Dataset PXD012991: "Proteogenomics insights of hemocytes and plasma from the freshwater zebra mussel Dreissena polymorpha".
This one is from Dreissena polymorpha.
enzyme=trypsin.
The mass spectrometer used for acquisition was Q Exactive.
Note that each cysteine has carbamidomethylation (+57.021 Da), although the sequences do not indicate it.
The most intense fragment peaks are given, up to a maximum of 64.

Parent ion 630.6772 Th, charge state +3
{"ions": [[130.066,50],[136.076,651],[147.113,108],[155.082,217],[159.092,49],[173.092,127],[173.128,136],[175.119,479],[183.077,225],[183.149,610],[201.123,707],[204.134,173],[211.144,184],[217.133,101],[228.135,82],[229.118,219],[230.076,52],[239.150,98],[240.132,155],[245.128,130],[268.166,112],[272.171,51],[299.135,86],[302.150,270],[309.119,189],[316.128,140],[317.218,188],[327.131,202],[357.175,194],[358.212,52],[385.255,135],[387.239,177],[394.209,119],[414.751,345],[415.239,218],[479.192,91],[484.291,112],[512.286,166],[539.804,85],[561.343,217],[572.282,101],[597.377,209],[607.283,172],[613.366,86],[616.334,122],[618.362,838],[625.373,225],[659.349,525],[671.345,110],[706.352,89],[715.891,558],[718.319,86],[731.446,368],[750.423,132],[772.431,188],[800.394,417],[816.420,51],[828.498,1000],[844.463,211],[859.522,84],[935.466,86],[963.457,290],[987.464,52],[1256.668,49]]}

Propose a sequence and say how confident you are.
DIQKWEYVPLGPFLGK - 99%

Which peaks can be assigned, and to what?
y1	147.113
y2	204.134
y3	317.218
y5	561.343
y6	618.362
y7	731.446
y8	828.498
y8(2+)	414.751
b2	229.118
b3	357.175
b5	671.345
b6	800.394
b7	963.457
a2	201.123
a7	935.466
GP internal	155.082
PL-CO internal	183.149
PL internal	211.144
PF-CO internal	217.133
PF internal	245.128
PLG internal	268.166
GPF internal	302.150
WE internal	316.128
PFL internal	358.212
WEY internal	479.192
PLGPF internal	512.286
QKWE internal	572.282
KWEY internal	607.283
PLGPFL internal	625.373
immonium Y	136.076
immonium W	159.092